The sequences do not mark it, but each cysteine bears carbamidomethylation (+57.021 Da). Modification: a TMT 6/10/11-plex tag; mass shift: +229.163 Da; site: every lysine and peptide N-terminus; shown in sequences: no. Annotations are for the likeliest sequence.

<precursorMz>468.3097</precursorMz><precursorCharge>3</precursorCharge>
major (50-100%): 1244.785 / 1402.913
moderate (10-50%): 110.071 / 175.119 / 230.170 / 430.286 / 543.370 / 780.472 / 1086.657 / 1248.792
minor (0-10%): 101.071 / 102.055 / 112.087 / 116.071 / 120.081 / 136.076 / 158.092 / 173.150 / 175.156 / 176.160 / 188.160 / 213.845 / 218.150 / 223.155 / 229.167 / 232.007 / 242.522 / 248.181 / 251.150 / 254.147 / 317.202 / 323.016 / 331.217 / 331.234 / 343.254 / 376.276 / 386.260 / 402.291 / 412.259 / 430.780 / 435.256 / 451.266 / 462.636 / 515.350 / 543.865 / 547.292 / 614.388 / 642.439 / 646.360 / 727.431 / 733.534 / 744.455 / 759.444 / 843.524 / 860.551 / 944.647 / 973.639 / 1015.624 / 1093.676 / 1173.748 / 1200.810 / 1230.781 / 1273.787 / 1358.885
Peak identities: 175.119 y1 +R | 860.551 y5 | 430.780 y5^2 | 973.639 y6 +L | 543.865 y7^2 +L | 317.202 b1 +S | 430.286 b2 +L | 543.370 b3 +L | 642.439 b4 +V | 158.092 y1-NH3 | 515.350 y2-NH3 | 744.455 y4-NH3 | 843.524 y5-NH3 | 402.291 a2 | 462.636 p-NH3^3 | 1402.913 p | 101.071 immonium Q | 112.087 immonium R-NH3 | 230.170 cleaved tag
Candidate: SLLVQTKR
Reliability: 0.99
PTMs: only the fixed ones
Calculated monoisotopic mass: 1401.9073 Da
Error: -0.0 ppm
Explained intensity: 48%
Bonds covered: 5 of 7
Species: Homo sapiens

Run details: The sample analysed here came from Homo sapiens. Protease: trypsin. MS used: Q Exactive HF-X. Fragments with a clear isotope pattern were recalculated as singly charged ions.